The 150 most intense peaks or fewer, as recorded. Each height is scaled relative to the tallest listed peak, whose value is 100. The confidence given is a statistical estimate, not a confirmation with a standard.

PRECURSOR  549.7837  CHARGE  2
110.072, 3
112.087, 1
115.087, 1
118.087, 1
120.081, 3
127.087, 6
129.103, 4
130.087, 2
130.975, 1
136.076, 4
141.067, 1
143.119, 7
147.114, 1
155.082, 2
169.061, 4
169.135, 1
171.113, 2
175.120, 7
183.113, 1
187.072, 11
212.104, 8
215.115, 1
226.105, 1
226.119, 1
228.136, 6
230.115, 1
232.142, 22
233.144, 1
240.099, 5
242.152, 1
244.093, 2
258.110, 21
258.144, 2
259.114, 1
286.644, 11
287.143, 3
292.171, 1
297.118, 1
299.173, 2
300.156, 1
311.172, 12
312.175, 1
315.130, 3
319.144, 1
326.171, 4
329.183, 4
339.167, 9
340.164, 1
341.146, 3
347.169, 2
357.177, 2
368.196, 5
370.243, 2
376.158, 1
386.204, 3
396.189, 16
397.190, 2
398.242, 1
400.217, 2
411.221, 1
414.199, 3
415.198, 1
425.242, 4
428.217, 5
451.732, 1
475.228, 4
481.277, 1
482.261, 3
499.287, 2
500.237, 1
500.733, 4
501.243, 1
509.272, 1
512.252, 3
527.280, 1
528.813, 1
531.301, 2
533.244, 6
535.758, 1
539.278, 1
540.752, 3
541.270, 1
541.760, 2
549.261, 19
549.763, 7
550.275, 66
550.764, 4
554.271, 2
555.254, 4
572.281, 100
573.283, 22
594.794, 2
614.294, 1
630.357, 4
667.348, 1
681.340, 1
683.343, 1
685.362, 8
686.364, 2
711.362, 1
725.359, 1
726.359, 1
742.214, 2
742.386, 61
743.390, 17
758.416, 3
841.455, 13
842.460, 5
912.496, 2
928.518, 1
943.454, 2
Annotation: 112.087 [Imm-R-NH3], 127.087 [int PG-CO], 143.119 [int AV-CO], 155.082 [int PG], 169.061 [b2-H2O], 171.113 [int AV], 175.120 [y1], 187.072 [b2], 215.115 [y2-NH3], 226.119 [int PGA], 228.136 [int GAV], 230.115 [a3], 232.142 [y2], 233.144 [y2 iso1], 240.099 [b3-H2O], 244.093 [int GAD], 258.110 [b3], 259.114 [b3 iso1], 286.644 [y6++], 287.143 [y6++ iso1], 329.183 [a4], 339.167 [b4-H2O], 341.146 [int PGAD], 347.169 [y3], 357.177 [b4], 386.204 [a5], 396.189 [b5-H2O], 397.190 [b5-H2O iso1], 414.199 [b5], 415.198 [b5 iso1], 475.228 [y5], 499.287 [a6], 509.272 [b6-H2O], 527.280 [b6], 541.270 [p-NH3++], 554.271 [y6-H2O], 555.254 [y6-NH3], 572.281 [y6], 573.283 [y6 iso1], 667.348 [y7-H2O], 685.362 [y7], 686.364 [y7 iso1], 725.359 [y8-NH3], 742.386 [y8], 743.390 [y8 iso1], 841.455 [y9], 842.460 [y9 iso1], 912.496 [y10]
Putative peptide: EGAVGLPGADGR
Match confidence: 99%
Modifications: none; Explained intensity: 64%; Cleavages seen: 9 of 11; Order not fixed by the main ion series: E1-G2, G8-A9

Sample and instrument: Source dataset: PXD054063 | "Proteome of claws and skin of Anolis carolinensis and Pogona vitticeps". Species in the dataset: Anolis carolinensis and Pogona vitticeps. Recorded for this sample: material: back skin. Proteolytic enzyme: trypsin. These are HCD spectra acquired on Orbitrap Exploris 480.